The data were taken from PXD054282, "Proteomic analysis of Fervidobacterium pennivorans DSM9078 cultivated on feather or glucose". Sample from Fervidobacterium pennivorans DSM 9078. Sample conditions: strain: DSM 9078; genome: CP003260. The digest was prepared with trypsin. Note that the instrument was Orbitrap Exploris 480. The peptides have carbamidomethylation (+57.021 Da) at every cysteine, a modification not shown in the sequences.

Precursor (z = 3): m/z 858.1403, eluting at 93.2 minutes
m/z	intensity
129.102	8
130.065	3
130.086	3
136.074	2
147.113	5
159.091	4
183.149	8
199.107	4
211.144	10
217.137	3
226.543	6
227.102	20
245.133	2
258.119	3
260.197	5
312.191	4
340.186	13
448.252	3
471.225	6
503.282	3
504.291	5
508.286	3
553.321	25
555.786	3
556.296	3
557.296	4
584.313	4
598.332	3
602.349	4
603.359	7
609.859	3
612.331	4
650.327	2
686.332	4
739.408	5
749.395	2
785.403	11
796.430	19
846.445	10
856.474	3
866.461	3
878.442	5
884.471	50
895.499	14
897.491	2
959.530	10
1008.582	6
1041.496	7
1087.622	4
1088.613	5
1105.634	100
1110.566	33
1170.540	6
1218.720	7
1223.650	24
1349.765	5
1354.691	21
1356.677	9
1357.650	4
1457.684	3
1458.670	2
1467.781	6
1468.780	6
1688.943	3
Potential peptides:
  KEEGIEVVPEIMIPLVGHVNELK [99%]
Modifications: none | Molecular formula: C116H194N28O35S | Calculated monoisotopic mass: 2571.3982 Da | Error: +0.3 ppm | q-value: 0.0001 | Protein match: Pyruvate, phosphate dikinase (Ferpe_0884, H9UBV4) | Residues: 699-721
Peak assignments: y1 147.11, y2 260.20, y4 503.28, y5 602.35, y6 739.41, y7 796.43, y8 895.50, y8++ 448.25, y9 1008.58, y10 1105.63, y10++ 553.32, y11 1218.72, y11++ 609.86, y12 1349.77, y15 1688.94, b5 557.30, b6 686.33, b7 785.40, b8 884.47, b10 1110.57, b10++ 555.79, b11 1223.65, b11++ 612.33, b12 1354.69, b13 1467.78, y1-H2O 129.10, y1-NH3 130.09, y10-H2O 1087.62, y10-NH3 1088.61, b8-H2O 866.46, a8 856.47, int IP-CO 183.15, int PE-CO 199.11, int IP 211.14, int IM-CO 217.14, int PE 227.10, int IM 245.13, int PEI 340.19, int PEIM 471.23, int PLVGH 504.29, int PEIMI 584.31, int PLVGHV 603.36, b13 isotope 1468.78